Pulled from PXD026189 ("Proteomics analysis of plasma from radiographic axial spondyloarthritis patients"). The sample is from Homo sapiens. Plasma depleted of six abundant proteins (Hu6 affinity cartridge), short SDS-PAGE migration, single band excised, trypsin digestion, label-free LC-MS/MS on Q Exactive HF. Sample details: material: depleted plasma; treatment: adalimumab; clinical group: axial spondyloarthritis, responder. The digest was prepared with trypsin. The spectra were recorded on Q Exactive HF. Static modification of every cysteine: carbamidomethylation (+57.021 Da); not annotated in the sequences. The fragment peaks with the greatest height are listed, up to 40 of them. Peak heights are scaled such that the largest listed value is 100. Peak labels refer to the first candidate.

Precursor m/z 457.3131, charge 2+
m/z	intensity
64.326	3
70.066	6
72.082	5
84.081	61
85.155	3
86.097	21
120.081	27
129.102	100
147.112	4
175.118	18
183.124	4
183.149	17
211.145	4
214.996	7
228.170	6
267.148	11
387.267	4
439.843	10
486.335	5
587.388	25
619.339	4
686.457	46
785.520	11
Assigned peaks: {"175.118": "y1 +R", "387.267": "y3 +LV", "486.335": "y4 +V", "587.388": "y5 +T", "686.457": "y6 +V", "785.520": "y7 +V", "228.170": "b2 +KV", "211.145": "b2-NH3", "72.082": "imm V", "84.081": "imm K-NH3", "86.097": "imm L/I"}
Rank 1: KVVTVLVR
P(correct): 99%
PTMs: none
Calculated monoisotopic mass: 912.6120 Da
Matched intensity: 51%
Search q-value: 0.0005
From protein: Dopamine beta-hydroxylase (DBH, P09172)
Species: Homo sapiens
Neutral mass: 912.612 Da